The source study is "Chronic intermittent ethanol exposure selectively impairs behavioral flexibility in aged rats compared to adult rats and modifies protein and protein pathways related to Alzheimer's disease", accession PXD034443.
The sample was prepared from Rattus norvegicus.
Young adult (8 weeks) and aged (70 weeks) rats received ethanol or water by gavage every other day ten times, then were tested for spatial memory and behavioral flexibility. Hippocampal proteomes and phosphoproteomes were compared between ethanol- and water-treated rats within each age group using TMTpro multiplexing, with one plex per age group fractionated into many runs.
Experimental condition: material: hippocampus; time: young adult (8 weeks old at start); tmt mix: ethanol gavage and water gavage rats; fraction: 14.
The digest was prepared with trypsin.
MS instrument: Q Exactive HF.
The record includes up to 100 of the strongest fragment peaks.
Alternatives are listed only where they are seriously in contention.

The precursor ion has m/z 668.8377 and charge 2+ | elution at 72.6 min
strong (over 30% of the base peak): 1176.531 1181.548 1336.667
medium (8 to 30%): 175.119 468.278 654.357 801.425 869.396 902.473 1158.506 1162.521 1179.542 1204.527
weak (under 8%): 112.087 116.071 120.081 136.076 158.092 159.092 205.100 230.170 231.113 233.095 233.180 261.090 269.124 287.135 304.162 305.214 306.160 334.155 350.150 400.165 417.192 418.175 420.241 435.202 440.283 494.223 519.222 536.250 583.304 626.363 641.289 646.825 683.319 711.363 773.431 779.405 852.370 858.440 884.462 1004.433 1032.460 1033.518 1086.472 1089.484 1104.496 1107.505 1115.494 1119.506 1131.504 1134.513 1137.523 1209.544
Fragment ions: 175.119 -> y1 +R, 304.162 -> y2 +E, 435.202 -> y3 +M, 536.250 -> y4 +T, 683.319 -> y5 +F, 869.396 -> y6 +W, 468.278 -> b1 +[TMTpro]-Y, 654.357 -> b2 +W, 801.425 -> b3 +F, 902.473 -> b4 +T, 1033.518 -> b5 +M, 158.092 -> y1-NH3, 287.135 -> y2-NH3, 417.192 -> y3-H2O, 418.175 -> y3-NH3, 519.222 -> y4-NH3, 852.370 -> y6-NH3, 884.462 -> b4-H2O, 440.283 -> a1, 626.363 -> a2, 773.431 -> a3, 1336.667 -> precursor, 112.087 -> R-NH3 immonium, 120.081 -> F immonium, 136.076 -> Y immonium, 159.092 -> W immonium, 305.214 -> tag ion
Ranked matches:
1. [TMTpro]-YWFTMER	0.99
Formula: C57[13C]7H90N12[15N]2O15S | Precursor mass error: +0.2 ppm | Intensity explained: 36% | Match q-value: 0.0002 | Protein: V-type proton ATPase subunit S1 (Atp6ap1, O54715) | Position in protein: 332-338 | Species: Rattus norvegicus | Residues whose order the peaks leave open: none